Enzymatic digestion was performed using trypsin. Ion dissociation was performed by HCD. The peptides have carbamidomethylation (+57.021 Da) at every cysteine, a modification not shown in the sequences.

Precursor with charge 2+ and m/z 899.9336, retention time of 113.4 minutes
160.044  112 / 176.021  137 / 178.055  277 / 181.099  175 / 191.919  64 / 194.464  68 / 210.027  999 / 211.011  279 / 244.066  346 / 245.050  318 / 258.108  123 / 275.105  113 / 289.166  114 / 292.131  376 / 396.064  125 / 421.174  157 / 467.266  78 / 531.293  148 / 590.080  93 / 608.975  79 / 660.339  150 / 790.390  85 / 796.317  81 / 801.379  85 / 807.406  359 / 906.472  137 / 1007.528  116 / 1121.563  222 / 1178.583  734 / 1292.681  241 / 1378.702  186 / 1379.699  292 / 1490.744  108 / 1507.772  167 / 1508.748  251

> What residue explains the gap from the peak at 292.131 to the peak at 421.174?
Taking the difference yields 129.043, in agreement with glutamate (E), residue mass 129.043.

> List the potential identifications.
YQESLGNTVFELENR
Confidence in the match: 99%

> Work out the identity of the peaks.
y2+ at 289.166, y4+ at 531.293, y5+ at 660.339, y6+ at 807.406, y7+ at 906.472, y8+ at 1007.528, y9+ at 1121.563, y10+ at 1178.583, y12+ at 1378.702, y13+ at 1507.772, b2+ at 292.131, b3+ at 421.174, y6-NH3+ at 790.390, y13-NH3+ at 1490.744, b2-NH3+ at 275.105, y12+ M+1 at 1379.699

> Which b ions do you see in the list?
b2 and b3.